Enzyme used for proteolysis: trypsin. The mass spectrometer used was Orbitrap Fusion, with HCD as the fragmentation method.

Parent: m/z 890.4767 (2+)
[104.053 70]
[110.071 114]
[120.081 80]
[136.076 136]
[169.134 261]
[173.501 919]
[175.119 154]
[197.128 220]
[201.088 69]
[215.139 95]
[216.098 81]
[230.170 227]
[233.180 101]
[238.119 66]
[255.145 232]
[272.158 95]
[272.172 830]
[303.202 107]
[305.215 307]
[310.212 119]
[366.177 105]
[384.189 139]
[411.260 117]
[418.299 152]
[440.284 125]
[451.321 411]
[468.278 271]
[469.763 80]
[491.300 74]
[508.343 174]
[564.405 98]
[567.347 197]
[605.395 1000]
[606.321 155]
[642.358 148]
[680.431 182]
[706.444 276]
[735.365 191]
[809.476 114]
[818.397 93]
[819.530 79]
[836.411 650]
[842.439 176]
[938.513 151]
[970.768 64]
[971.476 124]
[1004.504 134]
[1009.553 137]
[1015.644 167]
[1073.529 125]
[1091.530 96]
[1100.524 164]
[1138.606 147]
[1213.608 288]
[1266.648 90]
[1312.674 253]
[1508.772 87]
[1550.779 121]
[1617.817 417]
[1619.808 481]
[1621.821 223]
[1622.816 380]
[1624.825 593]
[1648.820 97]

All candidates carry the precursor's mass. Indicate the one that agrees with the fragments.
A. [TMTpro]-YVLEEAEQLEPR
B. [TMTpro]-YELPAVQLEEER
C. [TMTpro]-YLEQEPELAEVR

A ([TMTpro]-YVLEEAEQLEPR). Ion matches (b and y): 17 for A, 3 for B and 3 for C.

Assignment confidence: high
Identified fragments: 175.12 = y1, 272.17 = y2, 642.36 = y5, 842.44 = y7, 971.48 = y8, 1100.52 = y9, 1213.61 = y10, 1312.67 = y11, 468.28 = b1, 567.35 = b2, 680.43 = b3, 809.48 = b4, 938.51 = b5, 1009.55 = b6, 1138.61 = b7, 1266.65 = b8, 1508.77 = b10, 255.15 = y2-NH3, 384.19 = y3-NH3, 440.28 = a1, 136.08 = immonium Y, 305.22 = tag ion